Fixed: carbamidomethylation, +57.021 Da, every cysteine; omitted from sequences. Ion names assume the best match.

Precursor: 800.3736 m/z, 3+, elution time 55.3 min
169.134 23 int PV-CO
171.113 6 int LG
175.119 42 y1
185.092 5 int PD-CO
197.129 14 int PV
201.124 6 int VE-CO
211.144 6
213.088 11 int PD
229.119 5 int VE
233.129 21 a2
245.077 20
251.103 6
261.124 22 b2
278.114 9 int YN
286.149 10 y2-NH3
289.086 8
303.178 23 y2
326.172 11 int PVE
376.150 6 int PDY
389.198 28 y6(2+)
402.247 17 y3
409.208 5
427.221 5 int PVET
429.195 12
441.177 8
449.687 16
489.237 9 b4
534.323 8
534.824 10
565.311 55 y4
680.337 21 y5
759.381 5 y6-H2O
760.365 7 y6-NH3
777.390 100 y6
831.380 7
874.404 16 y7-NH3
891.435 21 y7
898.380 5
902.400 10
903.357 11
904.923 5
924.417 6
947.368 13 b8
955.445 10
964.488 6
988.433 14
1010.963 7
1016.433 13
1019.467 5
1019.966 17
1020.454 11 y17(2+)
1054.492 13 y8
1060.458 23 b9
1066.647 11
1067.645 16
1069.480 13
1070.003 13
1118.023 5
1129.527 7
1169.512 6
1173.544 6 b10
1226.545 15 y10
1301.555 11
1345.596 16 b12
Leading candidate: YPVETFADLLGDYNPDYVQR with an aluminium ion in place of three protons (+23.958 Da); the site is not settled
P(correct): 90%

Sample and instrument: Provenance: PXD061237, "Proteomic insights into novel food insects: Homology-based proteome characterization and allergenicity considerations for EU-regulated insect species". Six edible insect species were profiled by nanoflow LC-MS/MS to build homology-based protein databases and detect allergens. The design compares species rather than treatments. Recorded for this sample: material: dried whole insect powder. Proteins were digested with trypsin. For these measurements the instrument was Q Exactive HF.